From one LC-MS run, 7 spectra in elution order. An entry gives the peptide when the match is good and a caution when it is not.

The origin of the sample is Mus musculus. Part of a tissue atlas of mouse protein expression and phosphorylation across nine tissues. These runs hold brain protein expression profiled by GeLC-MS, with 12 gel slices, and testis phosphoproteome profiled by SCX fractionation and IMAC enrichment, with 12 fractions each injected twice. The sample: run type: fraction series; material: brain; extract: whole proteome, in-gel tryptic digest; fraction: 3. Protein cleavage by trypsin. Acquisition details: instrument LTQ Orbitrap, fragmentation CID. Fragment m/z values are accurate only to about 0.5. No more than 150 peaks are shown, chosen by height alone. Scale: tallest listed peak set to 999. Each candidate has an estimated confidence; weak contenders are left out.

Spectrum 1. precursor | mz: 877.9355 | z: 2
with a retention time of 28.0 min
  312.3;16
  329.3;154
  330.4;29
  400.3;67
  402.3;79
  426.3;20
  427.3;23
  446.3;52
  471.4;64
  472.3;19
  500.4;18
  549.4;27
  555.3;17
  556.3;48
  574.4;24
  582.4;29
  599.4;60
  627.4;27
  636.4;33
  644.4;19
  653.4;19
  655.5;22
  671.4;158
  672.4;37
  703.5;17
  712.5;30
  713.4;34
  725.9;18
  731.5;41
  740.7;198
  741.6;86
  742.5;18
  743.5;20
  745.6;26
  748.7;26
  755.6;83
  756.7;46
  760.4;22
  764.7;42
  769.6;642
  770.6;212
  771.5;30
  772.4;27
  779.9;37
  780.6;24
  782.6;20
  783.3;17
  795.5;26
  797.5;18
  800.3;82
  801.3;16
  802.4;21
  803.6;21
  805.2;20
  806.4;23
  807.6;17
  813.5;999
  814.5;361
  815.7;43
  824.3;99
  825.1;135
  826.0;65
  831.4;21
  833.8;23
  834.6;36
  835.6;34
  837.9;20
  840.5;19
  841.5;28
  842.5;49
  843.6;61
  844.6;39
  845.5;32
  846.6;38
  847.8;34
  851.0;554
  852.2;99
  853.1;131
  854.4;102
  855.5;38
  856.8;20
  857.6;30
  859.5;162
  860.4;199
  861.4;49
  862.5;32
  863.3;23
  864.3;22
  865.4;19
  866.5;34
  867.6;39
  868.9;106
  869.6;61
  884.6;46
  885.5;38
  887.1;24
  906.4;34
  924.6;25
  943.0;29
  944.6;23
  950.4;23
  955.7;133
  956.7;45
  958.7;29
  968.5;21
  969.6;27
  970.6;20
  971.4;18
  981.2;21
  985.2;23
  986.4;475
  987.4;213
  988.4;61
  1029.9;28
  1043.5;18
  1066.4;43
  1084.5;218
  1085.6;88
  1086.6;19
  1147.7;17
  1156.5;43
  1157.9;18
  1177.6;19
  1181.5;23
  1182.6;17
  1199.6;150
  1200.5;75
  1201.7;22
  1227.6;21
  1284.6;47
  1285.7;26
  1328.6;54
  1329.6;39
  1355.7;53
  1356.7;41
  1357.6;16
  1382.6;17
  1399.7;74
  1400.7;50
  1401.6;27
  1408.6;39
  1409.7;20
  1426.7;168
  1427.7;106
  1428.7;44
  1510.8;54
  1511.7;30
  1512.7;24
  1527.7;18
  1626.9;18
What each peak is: 329.3 y3 +PGR, 400.3 y4 +A, 471.4 y5 +A, 599.4 y6 +Q, 712.5 y7 +L, 769.6 y8 +G, 884.6 y9 +N(deam), 955.7 y10 +A, 1084.5 y11 +E, 1199.6 y12 +D, 1328.6 y13 +E, 1399.7 y14 +A, 427.3 b4, 556.3 b5 +E, 671.4 b6 +D, 800.3 b7 +E, 986.4 b9 +AN(deam), 1156.5 b11 +GL, 1284.6 b12 +Q, 1355.7 b13 +A, 1426.7 b14 +A, 582.4 y6-NH3, 1181.5 y12-H2O, 755.6 y15-H2O++, 854.4 b8-NH3, 968.5 b9-H2O, 868.9 parent-H2O++, 472.3 y5 isotope, 672.4 b6 isotope, 770.6 y8 isotope, 801.3 b7 isotope, 855.5 b8-NH3 isotope, 956.7 y10 isotope, 987.4 b9 isotope, 1085.6 y11 isotope, 1200.5 y12 isotope, 1285.7 b12 isotope, 1329.6 y13 isotope, 1356.7 b13 isotope, 1400.7 y14 isotope, 1427.7 b14 isotope
Suggested sequence: KVQAEDEAN(deam)GLQAAPGR
Match confidence: very strong
Elemental formula: C72H119N23O28; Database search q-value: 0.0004; Protein: CAP-Gly domain-containing linker protein 1 (Clip1, Q922J3); Species: Mus musculus

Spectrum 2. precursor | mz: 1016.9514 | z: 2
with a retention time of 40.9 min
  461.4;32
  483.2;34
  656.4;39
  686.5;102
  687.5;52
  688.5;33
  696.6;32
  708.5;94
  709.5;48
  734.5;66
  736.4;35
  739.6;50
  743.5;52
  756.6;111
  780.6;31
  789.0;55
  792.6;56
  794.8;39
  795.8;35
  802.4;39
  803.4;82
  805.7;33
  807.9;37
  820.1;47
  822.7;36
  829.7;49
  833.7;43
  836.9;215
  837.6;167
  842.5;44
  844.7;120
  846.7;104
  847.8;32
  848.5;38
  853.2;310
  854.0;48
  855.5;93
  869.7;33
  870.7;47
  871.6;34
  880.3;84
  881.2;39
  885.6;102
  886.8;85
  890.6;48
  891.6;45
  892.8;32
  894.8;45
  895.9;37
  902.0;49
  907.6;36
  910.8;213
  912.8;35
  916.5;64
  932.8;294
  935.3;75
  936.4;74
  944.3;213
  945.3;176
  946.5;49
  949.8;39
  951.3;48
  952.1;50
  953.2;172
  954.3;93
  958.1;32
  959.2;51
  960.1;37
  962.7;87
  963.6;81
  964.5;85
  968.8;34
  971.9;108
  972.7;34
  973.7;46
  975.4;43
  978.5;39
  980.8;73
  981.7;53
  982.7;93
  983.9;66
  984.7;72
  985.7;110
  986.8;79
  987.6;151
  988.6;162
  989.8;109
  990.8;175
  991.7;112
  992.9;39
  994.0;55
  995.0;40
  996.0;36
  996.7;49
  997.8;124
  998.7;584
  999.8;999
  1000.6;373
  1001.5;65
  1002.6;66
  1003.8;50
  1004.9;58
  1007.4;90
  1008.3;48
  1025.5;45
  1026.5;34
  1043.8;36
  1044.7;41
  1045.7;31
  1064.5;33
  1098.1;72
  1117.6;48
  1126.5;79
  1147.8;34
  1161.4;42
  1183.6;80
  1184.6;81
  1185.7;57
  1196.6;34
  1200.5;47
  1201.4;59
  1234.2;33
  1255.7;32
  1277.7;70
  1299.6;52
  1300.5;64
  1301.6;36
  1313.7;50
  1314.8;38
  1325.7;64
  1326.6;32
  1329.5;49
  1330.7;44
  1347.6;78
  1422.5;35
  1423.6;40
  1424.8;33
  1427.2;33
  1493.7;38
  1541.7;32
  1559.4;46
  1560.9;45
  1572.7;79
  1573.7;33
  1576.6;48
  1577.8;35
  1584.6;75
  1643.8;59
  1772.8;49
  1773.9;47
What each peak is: 461.4 y4, 734.5 y6 +C(cam)I, 1347.6 y11, 1576.6 y13 +ND, 853.2 y14++ +K, 910.8 y15++ +D, 686.5 b6, 1299.6 b11, 1572.7 b13 +C(cam)I, 1643.8 b14 +A, 1772.8 b15 +E, 978.5 y8-H2O, 1329.5 y11-H2O, 1183.6 b10-NH3, 687.5 b6 isotope, 1573.7 b13 isotope, 1577.8 y13 isotope, 1773.9 b15 isotope
Suggested sequence: NVDKNDEAEYVC(cam)IAENK plus a sodium ion in place of a proton (+21.982 Da), site not determined
Match confidence: strong
Protein: Neural cell adhesion molecule 1 (Ncam1, P13595); Species: Mus musculus

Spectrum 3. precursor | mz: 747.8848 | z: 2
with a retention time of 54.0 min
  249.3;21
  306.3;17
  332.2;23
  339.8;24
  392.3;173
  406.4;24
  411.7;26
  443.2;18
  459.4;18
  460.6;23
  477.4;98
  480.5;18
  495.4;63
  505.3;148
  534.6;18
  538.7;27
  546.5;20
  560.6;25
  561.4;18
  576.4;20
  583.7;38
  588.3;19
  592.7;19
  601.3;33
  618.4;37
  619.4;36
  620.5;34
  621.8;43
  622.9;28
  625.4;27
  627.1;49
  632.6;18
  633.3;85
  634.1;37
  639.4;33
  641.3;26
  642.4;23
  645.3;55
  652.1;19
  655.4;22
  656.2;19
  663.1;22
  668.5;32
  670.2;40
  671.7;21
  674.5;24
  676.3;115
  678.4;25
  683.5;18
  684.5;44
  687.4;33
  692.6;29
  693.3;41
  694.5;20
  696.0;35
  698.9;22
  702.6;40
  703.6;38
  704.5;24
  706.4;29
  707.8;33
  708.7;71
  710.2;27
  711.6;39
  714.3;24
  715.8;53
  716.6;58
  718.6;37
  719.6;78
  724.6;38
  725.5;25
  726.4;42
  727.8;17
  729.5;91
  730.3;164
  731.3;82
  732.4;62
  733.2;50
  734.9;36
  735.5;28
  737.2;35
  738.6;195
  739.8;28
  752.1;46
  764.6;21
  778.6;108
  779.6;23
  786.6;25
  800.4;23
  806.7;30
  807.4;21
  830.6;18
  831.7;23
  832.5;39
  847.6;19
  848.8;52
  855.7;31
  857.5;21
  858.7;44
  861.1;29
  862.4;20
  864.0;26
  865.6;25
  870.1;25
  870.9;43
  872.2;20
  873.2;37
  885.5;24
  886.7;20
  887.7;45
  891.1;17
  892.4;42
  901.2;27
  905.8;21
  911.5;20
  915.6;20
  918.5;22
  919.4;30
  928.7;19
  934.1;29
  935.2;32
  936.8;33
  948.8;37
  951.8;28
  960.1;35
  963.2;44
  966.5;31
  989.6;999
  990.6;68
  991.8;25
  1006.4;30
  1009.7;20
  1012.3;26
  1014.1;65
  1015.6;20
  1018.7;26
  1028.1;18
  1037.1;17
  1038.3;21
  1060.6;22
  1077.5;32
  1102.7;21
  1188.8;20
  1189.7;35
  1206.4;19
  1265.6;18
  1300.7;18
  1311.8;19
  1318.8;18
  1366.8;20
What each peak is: 406.4 y4, 778.6 y7 +PQF, 989.6 y9 +PN, 1102.7 y10 +L, 633.3 y11++ +Y, 392.3 b3 +LDY, 505.3 b4 +L, 477.4 a4, 738.6 parent-H2O++, 779.6 y7 isotope, 990.6 y9 isotope
Suggested sequence: LDYLPNPQFSTAK with an M+1 precursor
Match confidence: strong
Elemental formula: C69H104N16O21; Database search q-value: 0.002; Protein: Plexin-D1 (Plxnd1, Q3UH93); Species: Mus musculus

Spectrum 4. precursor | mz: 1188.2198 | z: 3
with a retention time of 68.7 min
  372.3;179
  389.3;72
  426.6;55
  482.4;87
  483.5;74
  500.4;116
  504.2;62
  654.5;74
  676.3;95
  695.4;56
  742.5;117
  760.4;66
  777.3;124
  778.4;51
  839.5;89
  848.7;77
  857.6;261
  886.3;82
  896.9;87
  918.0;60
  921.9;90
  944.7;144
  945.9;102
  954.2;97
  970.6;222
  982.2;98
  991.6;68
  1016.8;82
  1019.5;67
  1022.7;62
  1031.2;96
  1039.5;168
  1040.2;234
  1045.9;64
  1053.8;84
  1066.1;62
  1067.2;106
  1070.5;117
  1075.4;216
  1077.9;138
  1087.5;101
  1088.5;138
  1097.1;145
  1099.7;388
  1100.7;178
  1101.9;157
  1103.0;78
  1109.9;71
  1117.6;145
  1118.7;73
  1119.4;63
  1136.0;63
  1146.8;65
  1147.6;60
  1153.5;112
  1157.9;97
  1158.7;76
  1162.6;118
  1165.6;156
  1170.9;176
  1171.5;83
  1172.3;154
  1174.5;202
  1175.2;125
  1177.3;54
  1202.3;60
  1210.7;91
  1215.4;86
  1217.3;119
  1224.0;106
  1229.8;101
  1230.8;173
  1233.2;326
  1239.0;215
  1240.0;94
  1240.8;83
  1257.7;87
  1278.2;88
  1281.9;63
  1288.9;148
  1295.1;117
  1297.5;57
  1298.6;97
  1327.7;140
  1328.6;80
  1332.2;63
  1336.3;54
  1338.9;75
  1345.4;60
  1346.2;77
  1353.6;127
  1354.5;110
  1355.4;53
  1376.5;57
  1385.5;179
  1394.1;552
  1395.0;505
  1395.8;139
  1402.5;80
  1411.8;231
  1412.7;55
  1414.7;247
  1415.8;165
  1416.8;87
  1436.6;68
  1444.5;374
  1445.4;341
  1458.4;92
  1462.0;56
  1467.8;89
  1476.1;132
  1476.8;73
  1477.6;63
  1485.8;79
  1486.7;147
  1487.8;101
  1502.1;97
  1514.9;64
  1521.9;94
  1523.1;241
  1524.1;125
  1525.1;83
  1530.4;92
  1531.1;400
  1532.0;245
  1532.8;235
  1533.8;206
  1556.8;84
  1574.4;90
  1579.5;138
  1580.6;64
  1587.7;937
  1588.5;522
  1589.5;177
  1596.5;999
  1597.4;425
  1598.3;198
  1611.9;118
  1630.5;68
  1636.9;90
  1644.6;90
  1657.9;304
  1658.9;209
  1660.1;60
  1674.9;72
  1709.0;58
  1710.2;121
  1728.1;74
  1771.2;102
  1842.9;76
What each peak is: 372.3 y3 +PQK, 500.4 y4 +Q, 742.5 y6 +EL, 857.6 y7 +D, 970.6 y8 +I, 1099.7 y9 +E, 1327.7 y11 +EV, 1414.7 y12 +S, 1485.8 y13 +A, 1657.9 y15 +GD, 886.3 y16++ +L, 921.9 y17++ +A, 1239.0 y23++, 1394.1 y26++ +PNV, 1444.5 y27++ +T, 1502.1 y28++ +D, 1530.4 y29++ +G, 1587.7 y30++ +N(deam), 389.3 b3 +C(cam)DI, 504.2 b4 +N(deam), 676.3 b6 +GD, 777.3 b7 +T, 1087.5 b10 +PNV, 982.2 b19++, 1039.5 b20++ +D, 1596.5 b30++, 1709.0 b32++ +PQ, 482.4 y4-H2O, 839.5 y7-H2O, 1467.8 y13-H2O, 1336.3 y25-H2O++, 760.4 b7-NH3, 1070.5 b10-NH3, 944.7 b18-H2O++, 1066.1 b21-H2O++, 1644.6 y31++ or b31++, 778.4 b7 isotope, 1100.7 y9 isotope, 1328.6 y11 isotope, 1415.8 y12 isotope, 1658.9 y15 isotope
Suggested sequence: C(cam)DIN(deam)GDTPNVDPLTHAALGDASEVEIDELQPQK
Match confidence: strong
Elemental formula: C149H236N40O59S; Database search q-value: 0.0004; Protein: MAP kinase-activating death domain protein (Madd, Q80U28); Species: Mus musculus

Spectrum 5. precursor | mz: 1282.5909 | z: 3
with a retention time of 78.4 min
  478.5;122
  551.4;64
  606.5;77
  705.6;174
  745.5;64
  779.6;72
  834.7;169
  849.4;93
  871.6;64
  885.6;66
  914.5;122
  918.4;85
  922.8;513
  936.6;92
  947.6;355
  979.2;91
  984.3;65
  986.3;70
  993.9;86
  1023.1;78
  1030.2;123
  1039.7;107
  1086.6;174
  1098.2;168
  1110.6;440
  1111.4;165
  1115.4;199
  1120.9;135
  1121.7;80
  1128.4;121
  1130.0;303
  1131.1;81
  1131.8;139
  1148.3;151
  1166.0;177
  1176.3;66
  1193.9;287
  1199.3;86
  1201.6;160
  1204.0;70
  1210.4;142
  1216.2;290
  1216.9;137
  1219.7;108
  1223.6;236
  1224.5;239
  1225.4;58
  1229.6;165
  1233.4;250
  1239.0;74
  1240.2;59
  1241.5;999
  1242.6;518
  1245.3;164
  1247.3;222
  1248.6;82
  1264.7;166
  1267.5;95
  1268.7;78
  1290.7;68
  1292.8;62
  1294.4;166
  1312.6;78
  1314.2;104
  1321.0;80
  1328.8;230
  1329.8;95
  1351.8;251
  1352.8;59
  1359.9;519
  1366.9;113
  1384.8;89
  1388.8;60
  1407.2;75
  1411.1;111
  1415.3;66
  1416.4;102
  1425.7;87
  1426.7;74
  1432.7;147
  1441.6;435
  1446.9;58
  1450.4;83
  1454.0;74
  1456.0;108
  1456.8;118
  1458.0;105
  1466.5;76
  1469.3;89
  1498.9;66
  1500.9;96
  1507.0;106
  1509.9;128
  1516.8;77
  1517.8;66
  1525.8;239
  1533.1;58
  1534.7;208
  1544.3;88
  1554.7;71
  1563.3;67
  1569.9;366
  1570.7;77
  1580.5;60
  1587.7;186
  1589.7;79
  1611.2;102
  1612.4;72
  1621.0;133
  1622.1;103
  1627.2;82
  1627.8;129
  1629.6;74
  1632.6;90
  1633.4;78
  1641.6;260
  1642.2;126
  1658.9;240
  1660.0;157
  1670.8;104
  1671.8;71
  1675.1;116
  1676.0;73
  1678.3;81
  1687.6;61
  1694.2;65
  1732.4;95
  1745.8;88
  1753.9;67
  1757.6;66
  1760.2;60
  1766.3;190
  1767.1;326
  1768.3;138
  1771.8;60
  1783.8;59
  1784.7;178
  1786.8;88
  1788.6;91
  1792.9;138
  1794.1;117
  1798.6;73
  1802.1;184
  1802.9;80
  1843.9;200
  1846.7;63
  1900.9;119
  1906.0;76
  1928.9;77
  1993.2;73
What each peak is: 478.5 y4, 606.5 y5 +Q, 947.6 y8 +LEV, 1110.6 y9 +Y, 1328.8 y11 +SM, 1456.8 y12 +Q, 1658.9 y14 +DS, 1786.8 y15 +Q, 1843.9 y16 +G, 922.8 y16++, 979.2 y17++ +I, 1086.6 y19++ +NT, 1130.0 y20++ +S, 1216.2 y22++ +TA, 1359.9 y24++ +IC(pam), 1441.6 y25++ +Y, 1569.9 y28++ +AGE, 1516.8 b13, 1587.7 b14 +A, 1450.4 b26++, 1507.0 b27++ +L, 1621.0 b29++ +EV, 1766.3 b31++ +QY, 1802.1 b32++ +A, 1771.8 b16-NH3, 936.6 b17-H2O++, 1792.9 b32-H2O++, 1223.6 b11-H2O or y10-H2O, 1224.5 b11-NH3 or y10-NH3, 1241.5 b11 or y10, 1329.8 y11 isotope, 1458.0 y12 isotope, 1517.8 b13 isotope, 1660.0 y14 isotope
Suggested sequence: SIQYTDAGEYIC(pam)TASNTIGQDSQSMYLEVQYAPK
Match confidence: weak

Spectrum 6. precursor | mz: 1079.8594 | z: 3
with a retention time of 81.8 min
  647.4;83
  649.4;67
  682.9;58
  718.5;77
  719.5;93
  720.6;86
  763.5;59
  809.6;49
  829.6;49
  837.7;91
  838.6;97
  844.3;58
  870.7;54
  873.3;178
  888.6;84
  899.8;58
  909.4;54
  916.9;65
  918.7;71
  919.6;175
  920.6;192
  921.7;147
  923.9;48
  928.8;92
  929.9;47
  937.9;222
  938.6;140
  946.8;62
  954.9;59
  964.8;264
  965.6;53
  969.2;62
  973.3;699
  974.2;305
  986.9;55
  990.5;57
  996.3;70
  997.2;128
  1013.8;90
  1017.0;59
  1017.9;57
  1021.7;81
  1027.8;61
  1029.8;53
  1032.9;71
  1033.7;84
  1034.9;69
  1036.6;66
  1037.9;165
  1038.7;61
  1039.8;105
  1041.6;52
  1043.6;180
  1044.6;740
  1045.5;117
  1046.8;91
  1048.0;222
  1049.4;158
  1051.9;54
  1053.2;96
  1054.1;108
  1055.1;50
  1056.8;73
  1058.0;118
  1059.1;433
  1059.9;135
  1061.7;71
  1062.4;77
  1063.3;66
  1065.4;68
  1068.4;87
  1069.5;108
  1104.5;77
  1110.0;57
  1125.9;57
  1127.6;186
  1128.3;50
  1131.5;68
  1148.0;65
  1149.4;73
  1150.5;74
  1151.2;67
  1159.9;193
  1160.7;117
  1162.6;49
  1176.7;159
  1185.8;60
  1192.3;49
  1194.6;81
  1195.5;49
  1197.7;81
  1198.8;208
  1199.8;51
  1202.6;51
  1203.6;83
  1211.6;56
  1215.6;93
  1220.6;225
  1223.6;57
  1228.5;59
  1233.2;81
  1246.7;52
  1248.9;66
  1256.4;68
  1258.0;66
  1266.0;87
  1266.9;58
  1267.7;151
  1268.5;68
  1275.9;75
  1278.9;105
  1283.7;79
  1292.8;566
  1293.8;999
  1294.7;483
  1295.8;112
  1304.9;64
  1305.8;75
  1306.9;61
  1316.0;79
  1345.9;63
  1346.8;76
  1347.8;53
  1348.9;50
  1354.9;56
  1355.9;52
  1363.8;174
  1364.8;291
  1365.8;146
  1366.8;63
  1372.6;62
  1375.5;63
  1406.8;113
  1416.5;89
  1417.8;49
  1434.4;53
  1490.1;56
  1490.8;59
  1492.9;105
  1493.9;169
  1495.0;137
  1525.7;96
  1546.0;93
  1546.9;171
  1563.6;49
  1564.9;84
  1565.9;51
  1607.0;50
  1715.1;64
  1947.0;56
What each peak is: 719.5 y6, 919.6 y8 +SI, 1292.8 y11 +PYI, 1363.8 y12 +A, 1492.9 y13 +E, 1416.5 b13, 873.3 b16++ +Q(deam)EA, 973.3 b18++ +EA, 1194.6 b22-H2O++, 1203.6 b10 or b22++
Suggested sequence: EEIKEPESFNAAAQ(deam)EAEAPYISIAC(cam)DLIK
Match confidence: weak
Close rivals: EEIKEPESFN(deam)AAAQEAEAPYISIAC(cam)DLIK (very weak); EEIKEPESFNAAAQEAEAPYISIAC(cam)DLIK with an M+1 precursor (very weak)
Protein: Reticulon-4 (Rtn4, Q99P72); Species: Mus musculus

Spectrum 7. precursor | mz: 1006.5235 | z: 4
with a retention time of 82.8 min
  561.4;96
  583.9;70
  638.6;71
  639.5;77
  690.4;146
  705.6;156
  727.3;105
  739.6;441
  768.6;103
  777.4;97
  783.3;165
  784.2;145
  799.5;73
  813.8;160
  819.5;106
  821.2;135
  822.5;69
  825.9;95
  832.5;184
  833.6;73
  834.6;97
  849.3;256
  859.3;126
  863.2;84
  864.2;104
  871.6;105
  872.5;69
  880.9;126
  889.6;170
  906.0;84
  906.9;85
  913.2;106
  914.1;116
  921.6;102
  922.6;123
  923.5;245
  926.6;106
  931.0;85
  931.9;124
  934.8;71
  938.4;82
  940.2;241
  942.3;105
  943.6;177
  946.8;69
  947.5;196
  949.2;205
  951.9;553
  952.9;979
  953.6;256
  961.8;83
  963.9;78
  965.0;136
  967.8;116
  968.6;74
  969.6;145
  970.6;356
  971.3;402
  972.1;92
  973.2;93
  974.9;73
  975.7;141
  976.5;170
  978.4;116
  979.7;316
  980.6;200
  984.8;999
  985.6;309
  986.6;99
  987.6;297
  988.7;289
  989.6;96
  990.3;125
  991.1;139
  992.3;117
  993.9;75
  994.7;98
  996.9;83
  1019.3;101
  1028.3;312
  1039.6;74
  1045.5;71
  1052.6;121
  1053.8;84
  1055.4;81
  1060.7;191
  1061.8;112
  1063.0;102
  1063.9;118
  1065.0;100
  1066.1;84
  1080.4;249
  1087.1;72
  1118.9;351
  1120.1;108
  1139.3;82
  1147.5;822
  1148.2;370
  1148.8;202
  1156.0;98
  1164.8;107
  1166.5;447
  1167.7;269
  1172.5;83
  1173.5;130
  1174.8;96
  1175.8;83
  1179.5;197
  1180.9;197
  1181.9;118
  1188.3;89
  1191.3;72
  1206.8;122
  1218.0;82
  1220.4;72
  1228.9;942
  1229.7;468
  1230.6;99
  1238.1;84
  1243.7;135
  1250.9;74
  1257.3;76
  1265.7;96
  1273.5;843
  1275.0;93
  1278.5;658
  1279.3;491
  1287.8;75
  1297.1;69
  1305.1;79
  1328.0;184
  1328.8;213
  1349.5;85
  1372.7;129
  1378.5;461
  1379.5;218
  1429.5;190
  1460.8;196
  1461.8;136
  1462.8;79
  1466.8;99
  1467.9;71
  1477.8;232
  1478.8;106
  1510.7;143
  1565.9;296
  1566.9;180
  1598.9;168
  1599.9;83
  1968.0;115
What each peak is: 561.4 y5, 690.4 y6 +E, 819.5 y7 +E, 1166.5 y10 +YPS, 583.9 y10++, 1477.8 y13 +PTI, 739.6 y13++, 979.7 y18++, 1028.3 y19++ +P, 1278.5 y24++, 1045.5 y29+++, 1466.8 b13, 1565.9 b14 +V, 949.2 b17++ +PSF, 1968.0 b18 +A, 984.8 b18++, 1273.5 b24++, 1228.9 y23++ or b23-H2O++, 1167.7 y10 isotope, 1467.9 b13 isotope, 1478.8 y13 isotope, 1566.9 b14 isotope
Suggested sequence: AAIEDYLLPTHLEVPSFAPPAQLAPTIYPSEEGVTER with an M+1 precursor
Match confidence: weak
Close rivals: AAIEDYLLPTHLEVPSFAPPAQ(deam)LAPTIYPSEEGVTER (very weak)
A deamidated peptide is hard to tell from a heavier isotope of the unmodified one.
Protein: Autophagy-related protein 2 homolog A (Atg2a, Q6P4T0); Species: Mus musculus